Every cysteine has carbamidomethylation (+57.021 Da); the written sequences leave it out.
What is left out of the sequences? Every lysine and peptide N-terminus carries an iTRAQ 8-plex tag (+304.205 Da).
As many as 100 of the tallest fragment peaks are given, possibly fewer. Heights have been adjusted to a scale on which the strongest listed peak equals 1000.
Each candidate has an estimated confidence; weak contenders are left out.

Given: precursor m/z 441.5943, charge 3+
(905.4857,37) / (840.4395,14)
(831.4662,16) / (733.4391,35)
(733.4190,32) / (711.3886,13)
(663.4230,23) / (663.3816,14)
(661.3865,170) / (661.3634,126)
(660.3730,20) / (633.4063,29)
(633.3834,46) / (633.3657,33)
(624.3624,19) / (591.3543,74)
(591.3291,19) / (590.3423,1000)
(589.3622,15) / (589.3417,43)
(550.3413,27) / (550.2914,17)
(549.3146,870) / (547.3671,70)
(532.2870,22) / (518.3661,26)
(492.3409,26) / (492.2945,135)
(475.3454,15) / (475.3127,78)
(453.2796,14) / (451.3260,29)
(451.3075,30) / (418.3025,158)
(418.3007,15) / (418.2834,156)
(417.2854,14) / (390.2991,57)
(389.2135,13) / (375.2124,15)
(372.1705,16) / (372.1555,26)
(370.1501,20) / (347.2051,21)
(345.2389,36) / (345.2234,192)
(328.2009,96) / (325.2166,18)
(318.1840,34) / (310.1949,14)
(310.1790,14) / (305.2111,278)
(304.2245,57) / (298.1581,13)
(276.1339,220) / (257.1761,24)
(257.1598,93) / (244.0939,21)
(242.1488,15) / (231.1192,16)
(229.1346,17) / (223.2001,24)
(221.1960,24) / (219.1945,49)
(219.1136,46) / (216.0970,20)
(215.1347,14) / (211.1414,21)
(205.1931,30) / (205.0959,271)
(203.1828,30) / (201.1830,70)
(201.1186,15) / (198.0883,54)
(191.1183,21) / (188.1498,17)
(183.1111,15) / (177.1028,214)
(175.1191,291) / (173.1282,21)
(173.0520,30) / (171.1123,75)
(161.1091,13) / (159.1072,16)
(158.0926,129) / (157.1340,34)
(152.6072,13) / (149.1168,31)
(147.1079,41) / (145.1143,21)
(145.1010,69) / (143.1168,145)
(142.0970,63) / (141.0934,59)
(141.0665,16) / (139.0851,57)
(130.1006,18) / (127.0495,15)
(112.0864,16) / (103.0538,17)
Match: IGDALGFAVR 0.99
Modified residues: only the fixed ones | Formula: C53[13C]7H99N16[15N]O16 | Theoretical neutral mass: 1321.7661 Da | Cleavages seen: 8 of 9 | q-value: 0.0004 | Protein match: von Willebrand factor (VWF, A0ABI7ZWC1) | Organism: Felis catus | Observed mass: 1321.761 Da
Explained peaks:
175.1191 y1
345.2234 y3
492.2945 y4
549.3146 y5
733.4391 y7
905.4857 y9
418.3007 b1
475.3127 b2
590.3423 b3
661.3865 b4
158.0926 y1-NH3
257.1598 y2-NH3
328.2009 y3-NH3
532.2870 y5-NH3
390.2991 a1
633.3834 a4
143.1168 int(LG-CO)
171.1123 int(LG)
177.1028 int(GF-CO)
191.1183 int(FA-CO)
205.0959 int(GF)
219.1136 int(FA)
242.1488 int(ALG)
244.0939 int(GDA)
276.1339 int(GFA)
318.1840 int(LGF)
112.0864 immonium R-NH3
305.2111 intact tag

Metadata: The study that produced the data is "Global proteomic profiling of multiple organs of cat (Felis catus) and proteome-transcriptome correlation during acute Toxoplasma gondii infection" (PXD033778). Taxon: Felis catus. Experimental condition: time: 7 days post-infection. Protease for the digest: trypsin. Mass spectrometer used: TripleTOF 5600.